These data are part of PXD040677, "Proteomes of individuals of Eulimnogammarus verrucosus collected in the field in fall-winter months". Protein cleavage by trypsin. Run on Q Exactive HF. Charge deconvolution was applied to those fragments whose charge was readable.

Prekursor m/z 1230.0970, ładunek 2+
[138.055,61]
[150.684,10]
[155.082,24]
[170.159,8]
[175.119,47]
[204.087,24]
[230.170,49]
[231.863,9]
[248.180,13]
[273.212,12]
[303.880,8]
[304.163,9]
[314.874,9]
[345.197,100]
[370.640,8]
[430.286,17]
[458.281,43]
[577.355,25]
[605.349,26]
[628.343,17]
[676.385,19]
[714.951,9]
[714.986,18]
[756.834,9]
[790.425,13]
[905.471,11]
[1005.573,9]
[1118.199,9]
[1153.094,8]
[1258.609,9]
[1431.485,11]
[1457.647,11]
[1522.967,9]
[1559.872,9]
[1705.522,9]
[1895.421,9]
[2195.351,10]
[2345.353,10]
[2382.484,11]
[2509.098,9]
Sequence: (tmt)-DLFANNVMSGGTTMYPGIADR
Match confidence: 0.90
PTMs: a TMT 6/10/11-plex tag on the N-terminus
Molecular formula: C103[13C]4H168N27[15N]O34S2
Theoretical neutral mass: 2458.1824 Da
Precursor mass error: -1.2 ppm
Matched intensity: 52%
Bonds covered: 7 of 20
Observed mass: 2458.179 Da
Residues whose order the peaks leave open: N6-Y15, P16-D20
Peak assignments:
[138.055,61] [unassigned]
[150.684,10] [unassigned]
[155.082,24] [internal PG]
[170.159,8] [unassigned]
[175.119,47] [y(1)]
[204.087,24] [unassigned]
[230.170,49] [tag ion]
[231.863,9] [unassigned]
[248.180,13] [unassigned]
[273.212,12] [unassigned]
[303.880,8] [unassigned]
[304.163,9] [unassigned]
[314.874,9] [unassigned]
[345.197,100] [b(1)]
[370.640,8] [unassigned]
[430.286,17] [a(2)]
[458.281,43] [b(2)]
[577.355,25] [a(3)]
[605.349,26] [b(3)]
[628.343,17] [y(6)]
[676.385,19] [b(4)]
[714.951,9] [unassigned]
[714.986,18] [unassigned]
[756.834,9] [unassigned]
[790.425,13] [b(5)]
[905.471,11] [unassigned]
[1005.573,9] [unassigned]
[1118.199,9] [unassigned]
[1153.094,8] [unassigned]
[1258.609,9] [unassigned]
[1431.485,11] [unassigned]
[1457.647,11] [unassigned]
[1522.967,9] [unassigned]
[1559.872,9] [unassigned]
[1705.522,9] [unassigned]
[1895.421,9] [unassigned]
[2195.351,10] [unassigned]
[2345.353,10] [unassigned]
[2382.484,11] [unassigned]
[2509.098,9] [unassigned]